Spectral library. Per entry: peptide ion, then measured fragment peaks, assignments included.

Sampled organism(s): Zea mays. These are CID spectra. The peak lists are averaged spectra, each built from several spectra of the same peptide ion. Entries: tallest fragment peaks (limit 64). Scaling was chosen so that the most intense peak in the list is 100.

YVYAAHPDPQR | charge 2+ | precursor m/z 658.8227
263.14 = 14% <b2> | 382.21 = 11% <y3-H2O> | 400.22 = 96% <y3> | 426.20 = 17% <b3>
443.19 = 8% <int(YAAH)> | 497.24 = 21% <b4> | 498.23 = 17% <y4-NH3> | 527.75 = 31% <y9²⁺>
542.27 = 8% | 568.28 = 27% <b5> | 577.28 = 7% <y10²⁺> | 612.30 = 100% <y5>
677.33 = 25% <a6> | 705.32 = 16% <b6> | 706.33 = 16% | 749.36 = 57% <y6>
820.40 = 50% <y7> | 891.44 = 28% <y8> | 917.40 = 36% <b8> | 919.41 = 13%
1037.48 = 4% <y9-NH3> | 1054.49 = 48% <y9> | 1056.49 = 16%
Confidence: very high, 99%

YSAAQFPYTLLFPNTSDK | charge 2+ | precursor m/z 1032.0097
270.12 = 8% | 300.16 = 7% | 304.12 = 7% <b3-H2O> | 310.14 = 10%
322.13 = 7% <b3> | 393.17 = 18% <b4> | 450.21 = 11% <y4> | 499.23 = 8%
521.22 = 31% <b5> | 557.26 = 11% | 562.22 = 10% | 564.26 = 8% <y5>
585.28 = 9% | 588.33 = 7% <int(PYTLL)> | 589.27 = 7% | 605.26 = 26%
623.27 = 9% | 640.30 = 15% <a6> | 651.28 = 12% <b6-NH3> | 656.32 = 7%
661.30 = 100% <y6> | 668.29 = 79% <b6> | 680.35 = 7% | 720.88 = 7%
732.35 = 12% | 761.37 = 11% | 773.35 = 8% | 808.37 = 30% <y7>
819.91 = 7% | 835.92 = 10% <y14²⁺> | 846.43 = 14% | 849.43 = 9%
883.52 = 7% | 886.98 = 7% | 905.45 = 7% | 921.46 = 30% <y8>
928.39 = 7% <b8> | 1011.44 = 8% <b9-H2O> | 1011.50 = 9% | 1022.49 = 10%
1023.49 = 18% <parent-NH3²⁺> | 1024.45 = 9% | 1025.48 = 8% | 1029.48 = 8% <b9>
1029.54 = 10% | 1033.80 = 16% | 1034.16 = 15% | 1034.47 = 13%
1034.53 = 17% <y9> | 1036.51 = 8% | 1039.49 = 11% | 1047.03 = 7%
1053.99 = 8% | 1059.53 = 13% | 1124.53 = 9% <b10-H2O> | 1135.59 = 8% <y10>
1145.57 = 7% | 1173.50 = 7% | 1214.55 = 10% | 1215.55 = 13%
1216.56 = 16% | 1395.69 = 19% <y12> | 1396.70 = 34% | 1542.79 = 8% <y13>
Confidence: very high, 99%

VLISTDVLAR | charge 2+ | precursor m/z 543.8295
185.16 = 2% <a2> | 199.18 = 1% | 213.16 = 5% <b2> | 304.11 = 2% <int(STD)>
326.24 = 2% <b3> | 359.23 = 3% <y3> | 403.18 = 2% <int(STDV)> | 413.27 = 2% <b4>
417.19 = 2% <int(ISTD)> | 419.74 = 2% | 437.75 = 1% <y8²⁺> | 458.30 = 10% <y4>
488.26 = 1% | 573.33 = 11% <y5> | 630.35 = 1% | 659.34 = 4%
674.37 = 27% <y6> | 717.38 = 2% | 725.38 = 6% | 743.39 = 5% <y7-H2O>
761.40 = 100% <y7> | 771.39 = 2% | 789.42 = 2% | 806.40 = 6%
830.47 = 1% | 838.47 = 2% | 856.48 = 3% <y8-H2O> | 874.49 = 81% <y8>
987.57 = 11% <y9> | 990.52 = 2%
Confidence: very high, 99%

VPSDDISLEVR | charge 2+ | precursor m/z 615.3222
197.13 = 4% <b2> | 245.16 = 5% | 274.19 = 3% | 300.11 = 6% <int(PSD)>
336.19 = 7% | 344.13 = 3% | 398.14 = 3% | 415.14 = 15% <int(PSDD)>
423.19 = 4% | 432.21 = 4% | 432.23 = 3% | 457.20 = 10%
491.28 = 3% | 500.23 = 4% | 501.73 = 4% | 514.21 = 4% <b5>
515.76 = 10% | 515.77 = 13% | 516.30 = 8% <y4> | 528.22 = 6% <int(PSDDI)>
551.76 = 4% | 556.27 = 4% | 562.31 = 4% | 565.78 = 100% <y10²⁺>
574.28 = 3% | 580.25 = 3% | 596.79 = 4% | 598.29 = 9%
603.34 = 26% <y5> | 605.79 = 4% | 606.30 = 5% <parent-H2O²⁺> | 606.78 = 6%
606.80 = 6% <parent-NH3²⁺> | 607.32 = 6% | 609.25 = 3% | 612.34 = 3%
627.29 = 5% <b6> | 644.40 = 4% | 659.36 = 64% | 701.29 = 5%
710.35 = 4% | 716.42 = 16% <y6> | 728.34 = 6% | 758.43 = 17%
786.36 = 8% | 797.40 = 6% | 798.40 = 12% | 799.39 = 5%
831.45 = 13% <y7> | 859.48 = 27% | 873.49 = 4% | 877.45 = 3%
892.46 = 7% | 926.43 = 4% | 927.43 = 18% | 946.47 = 24% <y8>
956.44 = 4% <b9> | 984.49 = 13% | 985.50 = 14% | 990.51 = 23%
1026.50 = 15% | 1027.51 = 6% | 1033.50 = 53% <y9> | 1130.56 = 17% <y10>
Confidence: very high, 99%

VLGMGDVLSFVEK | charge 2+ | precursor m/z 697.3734
213.15 = 8% <b2> | 258.14 = 3% <y2-H2O> | 270.18 = 30% <b3> | 276.15 = 5% <y2>
325.22 = 10% | 361.11 = 6% <int(GMGD)> | 373.22 = 6% <a4> | 375.22 = 8% <y3>
401.21 = 5% <b4> | 430.24 = 4% | 456.18 = 5% | 460.18 = 6%
474.19 = 6% | 522.28 = 14% <y4> | 545.27 = 5% | 555.25 = 7% <b6-H2O>
562.78 = 8% <y10²⁺> | 574.26 = 6% | 591.29 = 9% <y11²⁺> | 601.29 = 4%
609.31 = 44% <y5> | 619.30 = 5% | 638.82 = 4% <y12-H2O²⁺> | 644.33 = 5% <a7>
647.83 = 25% <y12²⁺> | 652.82 = 5% | 654.32 = 4% <b7-H2O> | 672.33 = 8% <b7>
686.34 = 5% | 688.36 = 9% <parent-H2O²⁺> | 718.36 = 6% | 722.40 = 51% <y6>
785.42 = 4% <b8> | 789.35 = 4% | 807.36 = 6% | 821.46 = 28% <y7>
847.41 = 4% | 888.42 = 4% | 906.43 = 7% | 936.49 = 26% <y8>
993.51 = 94% <y9> | 1019.51 = 3% <b10> | 1124.55 = 19% <y10> | 1181.57 = 100% <y11>
1294.65 = 7% <y12>
Confidence: very high, 99%